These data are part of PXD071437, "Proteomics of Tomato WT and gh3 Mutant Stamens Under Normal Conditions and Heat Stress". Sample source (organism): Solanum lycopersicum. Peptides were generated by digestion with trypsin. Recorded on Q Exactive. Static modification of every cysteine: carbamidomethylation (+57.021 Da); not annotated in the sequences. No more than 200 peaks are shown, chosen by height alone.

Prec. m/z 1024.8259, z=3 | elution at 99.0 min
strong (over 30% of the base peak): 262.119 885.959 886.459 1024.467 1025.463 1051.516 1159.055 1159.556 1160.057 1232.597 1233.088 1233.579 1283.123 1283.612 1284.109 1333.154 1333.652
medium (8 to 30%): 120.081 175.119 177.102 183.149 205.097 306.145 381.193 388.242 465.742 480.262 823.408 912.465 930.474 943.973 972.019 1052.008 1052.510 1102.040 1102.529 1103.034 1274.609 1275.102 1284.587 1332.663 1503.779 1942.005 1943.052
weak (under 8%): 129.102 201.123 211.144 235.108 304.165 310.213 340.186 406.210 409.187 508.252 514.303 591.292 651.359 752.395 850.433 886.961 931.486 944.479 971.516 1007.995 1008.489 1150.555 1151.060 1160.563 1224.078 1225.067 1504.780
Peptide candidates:
- GFGFVTFNTSEDASAAIQALDGQELDGRR [firm]
Chemical formula: C132H202N38O47
Theoretical neutral mass: 3071.4585 Da
Explained intensity: 59%
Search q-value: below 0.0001
Fragment matches: 120.08 immonium F; 175.12 y(1); 177.10 a(2); 201.12 int. VT; 205.10 b(2); 262.12 b(3); 304.17 int. GFV; 381.19 a(4); 388.24 y(3); 409.19 b(4); 465.74 y(8)^2; 480.26 a(5); 508.25 b(5); 591.29 b(6)-H2O; 850.43 y(16)^2; 885.96 y(17)^2; 886.46 y(17)^2+i; 886.96 y(17)^2+2i; 912.47 y(8)-H2O; 930.47 y(8); 1008.00 y(19)^2; 1008.49 y(19)^2+i; 1051.52 y(20)^2; 1052.01 y(20)^2+i; 1052.51 y(20)^2+2i; 1102.04 y(21)^2; 1150.56 y(22)-NH3^2; 1151.06 y(22)-NH3^2+i; 1159.06 y(22)^2; 1159.56 y(22)^2+i; 1160.06 y(22)^2+2i; 1160.56 y(22)^2+3i; 1224.08 y(23)-NH3^2; 1232.60 y(23)^2; 1274.61 y(24)-NH3^2; 1275.10 y(24)-NH3^2+i; 1283.12 y(24)^2; 1332.66 y(25)^2; 1333.15 y(25)^2+i; 1333.65 y(25)^2+2i
Probable co-eluting peptide: YAAISQDNGLVPIVEPEILLDGDHPIER (3+), giving 235.11 b(2); 306.15 b(3); 514.30 y(4); 651.36 y(5); 823.41 y(7); 1503.78 y(13)